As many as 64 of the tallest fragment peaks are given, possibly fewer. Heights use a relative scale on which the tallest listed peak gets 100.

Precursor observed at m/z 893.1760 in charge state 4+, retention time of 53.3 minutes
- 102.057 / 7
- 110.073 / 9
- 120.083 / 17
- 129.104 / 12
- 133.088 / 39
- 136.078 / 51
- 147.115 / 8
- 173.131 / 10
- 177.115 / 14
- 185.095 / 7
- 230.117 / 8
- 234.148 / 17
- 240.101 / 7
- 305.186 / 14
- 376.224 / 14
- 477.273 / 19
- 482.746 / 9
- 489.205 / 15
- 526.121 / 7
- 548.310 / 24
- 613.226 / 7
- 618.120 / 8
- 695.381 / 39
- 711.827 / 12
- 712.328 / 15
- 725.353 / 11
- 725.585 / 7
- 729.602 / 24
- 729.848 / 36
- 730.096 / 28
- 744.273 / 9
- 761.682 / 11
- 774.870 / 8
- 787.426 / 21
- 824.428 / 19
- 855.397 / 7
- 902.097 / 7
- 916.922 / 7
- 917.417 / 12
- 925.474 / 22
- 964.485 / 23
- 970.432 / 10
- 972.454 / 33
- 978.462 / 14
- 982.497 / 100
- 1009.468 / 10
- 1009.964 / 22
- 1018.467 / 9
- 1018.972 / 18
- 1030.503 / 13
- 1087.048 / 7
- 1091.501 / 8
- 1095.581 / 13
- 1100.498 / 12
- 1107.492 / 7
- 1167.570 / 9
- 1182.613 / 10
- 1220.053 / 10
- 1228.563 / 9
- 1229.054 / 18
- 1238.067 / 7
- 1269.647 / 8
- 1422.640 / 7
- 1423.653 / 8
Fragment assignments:
m/z 147.115: y1
m/z 234.148: y2
m/z 305.186: y3
m/z 376.224: y4
m/z 477.273: y5
m/z 548.310: y6
m/z 695.381: y7
m/z 824.428: y8
m/z 925.474: y9
m/z 982.497: y10
m/z 1095.581: y11
m/z 1182.613: y12
m/z 1269.647: y13
m/z 774.870: b15++
m/z 1018.972: b19++
m/z 1100.498: b20++
m/z 129.104: y1-H2O
m/z 964.485: y10-H2O
m/z 482.746: y10-H2O++
m/z 1009.964: b19-H2O++
m/z 1091.501: b20-H2O++
m/z 1229.054: b23-H2O++
m/z 102.057: a1
m/z 230.117: int. AAS
m/z 489.205: int. PEFD
m/z 120.083: Imm-F
m/z 136.078: Imm-Y
Sequences that fit: {"EN(deam)STDTATKEDGGKLPEFDYTSSLGTEFATAASK": "favoured"}
Observed mass: 3568.675 Da

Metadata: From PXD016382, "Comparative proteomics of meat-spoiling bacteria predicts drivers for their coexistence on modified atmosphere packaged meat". Experimental condition: material: bacterial cells; medium: meat simulation medium; time: exponential growth phase. Peptides were produced with trypsin as the protease. Fragmentation was carried out by HCD, with Q Exactive HF-X as the instrument.